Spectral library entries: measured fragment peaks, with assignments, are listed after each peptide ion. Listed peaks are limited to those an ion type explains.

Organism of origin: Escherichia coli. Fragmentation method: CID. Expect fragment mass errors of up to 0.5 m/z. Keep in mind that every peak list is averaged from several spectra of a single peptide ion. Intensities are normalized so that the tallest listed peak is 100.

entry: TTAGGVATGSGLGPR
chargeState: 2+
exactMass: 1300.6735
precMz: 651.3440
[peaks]
272.10|10 (y2)
329.20|39 (y3)
442.30|8 (y4)
469.20|21 (b6-H2O)
487.20|20 (b6)
488.20|7 (b6 iso1)
499.30|24 (y5)
540.10|17 (b7-H2O)
558.20|14 (b7)
586.30|17 (y6)
587.20|8 (y6 iso1)
631.20|8 (a8)
641.20|22 (b8-H2O)
642.20|43 (prec-H2O 2+)
643.30|64 (y7)
644.30|16 (y7 iso1)
716.20|10 (b9)
744.30|52 (y8)
745.30|18 (y8 iso1)
797.40|11 (y9-H2O)
815.30|100 (y9)
914.40|10 (y10)
955.30|14 (b12-H2O)
956.20|7 (b12-H2O iso1)
971.30|7 (y11)
973.30|17 (b12)
1028.30|11 (y12)
1029.50|7 (y12 iso1)
1030.30|8 (b13)
//
Assignment confidence: confident, 99%

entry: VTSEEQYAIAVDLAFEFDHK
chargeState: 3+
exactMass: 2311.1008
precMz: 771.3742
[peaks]
658.30|9 (y5-NH3)
738.30|20 (y13 2+)
820.10|20 (y14 2+)
883.80|19 (y15 2+ or b16 2+)
893.50|6 (y7)
948.70|30 (y16 2+)
1013.20|19 (y17 2+)
1056.70|100 (y18 2+)
1107.10|10 (y19 2+)
//
Assignment confidence: confident, 99%

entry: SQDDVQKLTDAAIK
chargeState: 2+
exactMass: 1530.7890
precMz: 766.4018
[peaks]
260.20|8 (y2)
331.20|9 (y3 or b3)
402.20|80 (y4)
403.30|8 (y4 iso1)
446.10|9 (b4)
499.30|5 (y5-H2O)
517.40|17 (y5)
527.20|8 (b5-H2O)
544.00|9 (y10 2+)
545.20|11 (b5)
600.30|8 (y6-H2O)
601.50|59 (y11 2+ or b11 2+)
618.30|33 (y6)
619.40|11 (y6 iso1)
637.00|17 (b12 2+)
655.20|7 (b6-H2O)
659.00|40 (y12 2+)
673.20|9 (b6)
731.40|50 (y7)
732.50|12 (y7 iso1)
757.60|42 (prec-H2O 2+)
801.30|7 (b7)
841.40|6 (y8-H2O)
859.50|32 (y8)
860.60|12 (y8 iso1)
896.40|11 (b8-H2O)
914.40|23 (b8)
915.40|10 (b8 iso1)
969.50|6 (y9-H2O)
970.50|18 (y9-NH3)
971.50|7 (y9-NH3 iso1)
987.50|28 (y9)
988.60|11 (y9 iso1)
1015.40|11 (b9)
1086.50|20 (y10)
1087.60|9 (y10 iso1)
1112.50|7 (b10-H2O)
1130.40|100 (b10)
1131.50|37 (b10 iso1)
1201.50|15 (b11 or y11)
1272.40|23 (b12)
1273.60|10 (b12 iso1)
1316.50|13 (y12)
1317.60|7 (y12 iso1)
1385.50|24 (b13)
1386.60|11 (b13 iso1)
//
Assignment confidence: confident, 99%

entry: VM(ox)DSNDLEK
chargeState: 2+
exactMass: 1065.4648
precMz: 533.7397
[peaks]
247.20|9 (b2)
362.30|6 (b3)
389.40|9 (y3)
431.20|5 (b4-H2O)
484.20|29 (y8 2+)
618.40|7 (y5)
705.40|21 (y6)
706.40|10 (y6 iso1)
802.40|5 (y7-H2O)
803.40|5 (y7-NH3)
820.40|100 (y7)
821.40|47 (y7 iso1)
920.40|3 (b8)
967.40|12 (y8)
968.40|7 (y8 iso1)
//
Assignment confidence: confident, 99%

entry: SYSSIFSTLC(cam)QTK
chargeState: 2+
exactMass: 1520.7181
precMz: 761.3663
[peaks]
223.20|3 (a2)
510.30|4 (a5)
519.20|4 (y4-NH3)
520.20|17 (b5-H2O)
536.20|33 (y4)
537.20|4 (y4 iso1)
538.20|5 (b5)
631.40|4 (y5-H2O)
636.50|5 (y11 2+)
649.40|27 (y5)
650.30|6 (y5 iso1)
667.40|11 (b6-H2O)
685.40|6 (b6)
732.40|4 (y6-H2O)
819.40|6 (y7-H2O)
837.40|73 (y7)
838.40|21 (y7 iso1)
855.50|5 (b8-H2O)
966.50|9 (y8-H2O)
968.50|8 (b9-H2O)
969.50|5 (b9-H2O iso1)
984.50|100 (y8)
985.50|37 (y8 iso1)
986.50|5 (b9)
1097.50|9 (y9)
1098.70|4 (y9 iso1)
1146.50|3 (b10)
1184.50|8 (y10)
1185.50|4 (y10 iso1)
1271.50|10 (y11)
1272.50|5 (y11 iso1)
1274.50|4 (b11)
1375.60|7 (b12)
//
Assignment confidence: confident, 99%